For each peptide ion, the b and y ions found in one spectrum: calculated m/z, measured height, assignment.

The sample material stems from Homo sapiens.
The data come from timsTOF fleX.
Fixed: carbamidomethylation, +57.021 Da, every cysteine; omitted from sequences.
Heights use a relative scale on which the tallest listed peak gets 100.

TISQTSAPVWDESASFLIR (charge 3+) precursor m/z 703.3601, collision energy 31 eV
430.230 (int. 64.7) "b4"
531.277 (int. 38.8) "b5"
548.355 (int. 37.8) "y4"
612.306 (int. 51.8) "y10++"
618.309 (int. 41.8) "b6"
635.388 (int. 38.8) "y5"
689.346 (int. 100.0) "b7"
706.425 (int. 69.6) "y6"
710.367 (int. 45.8) "y12++"
745.886 (int. 31.3) "y13++"
786.399 (int. 16.9) "b8"
793.457 (int. 76.6) "y7"
885.468 (int. 36.8) "b9"
922.499 (int. 48.8) "y8"
947.471 (int. 21.9) "y17++"
1037.526 (int. 58.7) "y9"
1071.547 (int. 31.8) "b10"
1223.605 (int. 25.4) "y10"
1322.674 (int. 11.4) "y11"

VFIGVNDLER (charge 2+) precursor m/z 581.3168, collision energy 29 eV
630.361 (int. 23.1) "b6"
646.315 (int. 75.4) "y5"
745.384 (int. 100.0) "y6"
802.405 (int. 47.0) "y7"
915.489 (int. 38.1) "y8"
1062.558 (int. 18.7) "y9"

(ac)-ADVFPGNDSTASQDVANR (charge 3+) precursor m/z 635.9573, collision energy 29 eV
328.150 (int. 45.7) "b3"
459.267 (int. 27.8) "y4"
481.239 (int. 100.0) "y9++"
574.294 (int. 35.8) "y5"
702.353 (int. 49.4) "y6"
716.327 (int. 26.5) "y14++"
789.385 (int. 21.6) "y7"
789.861 (int. 86.4) "y15++"
860.422 (int. 6.8) "y8"
961.470 (int. 21.6) "y9"